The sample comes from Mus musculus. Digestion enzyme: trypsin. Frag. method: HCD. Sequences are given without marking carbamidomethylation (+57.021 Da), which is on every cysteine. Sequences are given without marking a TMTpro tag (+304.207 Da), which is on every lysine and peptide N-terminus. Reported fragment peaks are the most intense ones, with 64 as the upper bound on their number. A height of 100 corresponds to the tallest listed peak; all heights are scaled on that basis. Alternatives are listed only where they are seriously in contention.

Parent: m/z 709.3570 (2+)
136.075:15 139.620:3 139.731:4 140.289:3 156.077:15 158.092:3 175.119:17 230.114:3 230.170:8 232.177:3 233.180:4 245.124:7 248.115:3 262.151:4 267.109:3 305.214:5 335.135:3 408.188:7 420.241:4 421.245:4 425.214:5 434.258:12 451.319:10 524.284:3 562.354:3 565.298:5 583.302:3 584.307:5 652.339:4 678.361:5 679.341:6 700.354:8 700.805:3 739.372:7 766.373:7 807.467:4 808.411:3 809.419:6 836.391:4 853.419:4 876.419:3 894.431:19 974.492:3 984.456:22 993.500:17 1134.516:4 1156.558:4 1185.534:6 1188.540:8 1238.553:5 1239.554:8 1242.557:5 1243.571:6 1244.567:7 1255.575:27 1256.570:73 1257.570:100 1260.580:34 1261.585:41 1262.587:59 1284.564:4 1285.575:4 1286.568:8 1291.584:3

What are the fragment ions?
175.119 -> y1 +R; 262.151 -> y2 +S; 425.214 -> y3 +Y; 524.284 -> y4 +V; 652.339 -> y5 +Q; 739.372 -> y6 +S; 853.419 -> y7 +N; 984.456 -> y8 +M; 434.258 -> b1 +E; 565.298 -> b2 +M; 679.341 -> b3 +N; 766.373 -> b4 +S; 894.431 -> b5 +Q; 993.500 -> b6 +V; 1156.558 -> b7 +Y; 158.092 -> y1-NH3; 245.124 -> y2-NH3; 408.188 -> y3-NH3; 836.391 -> y7-NH3; 876.419 -> b5-H2O; 700.354 -> p-H2O++; 136.075 -> imm(Y); 305.214 -> cleaved tag

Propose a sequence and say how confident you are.
EMNSQVYSR, probability 99%

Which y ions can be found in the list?
y1, y2, y3, y4, y5, y6, y7 and y8.

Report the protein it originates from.
Probable phospholipid-transporting ATPase IIA (Atp9a, O70228), residues 133 to 141.